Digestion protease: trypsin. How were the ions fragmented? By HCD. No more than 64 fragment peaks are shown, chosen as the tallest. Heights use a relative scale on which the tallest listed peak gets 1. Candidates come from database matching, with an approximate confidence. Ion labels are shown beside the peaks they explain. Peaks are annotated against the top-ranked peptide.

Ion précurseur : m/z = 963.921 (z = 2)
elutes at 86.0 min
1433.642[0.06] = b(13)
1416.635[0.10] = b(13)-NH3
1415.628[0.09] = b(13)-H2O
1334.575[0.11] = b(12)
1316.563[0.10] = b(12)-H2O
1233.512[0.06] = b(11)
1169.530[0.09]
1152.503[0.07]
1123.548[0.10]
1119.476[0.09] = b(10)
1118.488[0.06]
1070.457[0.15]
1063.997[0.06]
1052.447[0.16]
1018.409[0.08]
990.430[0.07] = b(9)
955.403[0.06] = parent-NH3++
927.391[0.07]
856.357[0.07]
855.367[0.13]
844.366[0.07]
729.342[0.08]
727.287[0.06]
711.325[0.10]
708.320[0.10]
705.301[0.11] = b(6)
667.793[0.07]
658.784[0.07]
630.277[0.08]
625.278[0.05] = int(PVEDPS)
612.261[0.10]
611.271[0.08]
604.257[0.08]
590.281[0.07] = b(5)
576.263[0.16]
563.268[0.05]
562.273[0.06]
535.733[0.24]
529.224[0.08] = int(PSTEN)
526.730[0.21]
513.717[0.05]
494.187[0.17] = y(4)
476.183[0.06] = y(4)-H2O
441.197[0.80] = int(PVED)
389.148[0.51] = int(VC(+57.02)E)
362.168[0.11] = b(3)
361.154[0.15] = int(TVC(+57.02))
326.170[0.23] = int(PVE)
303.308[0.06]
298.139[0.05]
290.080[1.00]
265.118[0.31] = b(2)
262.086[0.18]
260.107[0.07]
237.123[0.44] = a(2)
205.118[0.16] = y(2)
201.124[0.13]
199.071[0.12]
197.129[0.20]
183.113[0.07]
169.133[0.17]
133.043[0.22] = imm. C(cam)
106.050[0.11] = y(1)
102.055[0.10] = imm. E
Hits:
1. TYPVEDPSTENTVC(+57.02)EVS, very strong
Modified residues: carbamidomethylation on C14; Chemical formula: C80H123N19O34S; Intensity explained: 48%; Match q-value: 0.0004; Termini: one end was not made by the enzyme